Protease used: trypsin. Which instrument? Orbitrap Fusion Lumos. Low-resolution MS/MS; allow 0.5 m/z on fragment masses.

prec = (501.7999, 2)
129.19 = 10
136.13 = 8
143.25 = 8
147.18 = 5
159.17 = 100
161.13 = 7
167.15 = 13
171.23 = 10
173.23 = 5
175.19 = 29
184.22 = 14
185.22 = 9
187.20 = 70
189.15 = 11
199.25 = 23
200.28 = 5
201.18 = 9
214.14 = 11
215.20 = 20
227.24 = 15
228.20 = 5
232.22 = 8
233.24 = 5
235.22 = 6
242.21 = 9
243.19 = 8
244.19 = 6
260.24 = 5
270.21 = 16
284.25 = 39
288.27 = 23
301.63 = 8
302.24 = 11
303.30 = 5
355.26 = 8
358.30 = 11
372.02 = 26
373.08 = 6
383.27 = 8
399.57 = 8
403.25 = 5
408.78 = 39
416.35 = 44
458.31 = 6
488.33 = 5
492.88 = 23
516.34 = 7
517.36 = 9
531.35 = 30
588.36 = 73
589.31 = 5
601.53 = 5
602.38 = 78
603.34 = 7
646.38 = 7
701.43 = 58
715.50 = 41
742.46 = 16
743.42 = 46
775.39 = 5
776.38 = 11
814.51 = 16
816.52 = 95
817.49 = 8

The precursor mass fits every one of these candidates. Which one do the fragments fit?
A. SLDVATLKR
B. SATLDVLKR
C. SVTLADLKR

Candidate C. Matches (b and y ions) = 7 for A, 10 for B and 13 for C.

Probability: 0.99
Identified fragments: a2 at 159.17, y1 at 175.19, b2 at 187.20, a3 at 260.24, b3-H2O at 270.21, b3 at 288.27, y5++ at 301.63, y2 at 303.30, y6++ at 358.30, b4-H2O at 383.27, y7++ at 408.78, y3 at 416.35, y8++ at 458.31, precursor-H2O++ at 492.88, y4 at 531.35, y5 at 602.38, y5 iso1 at 603.34, y6 at 715.50, y7 at 816.52, y7 iso1 at 817.49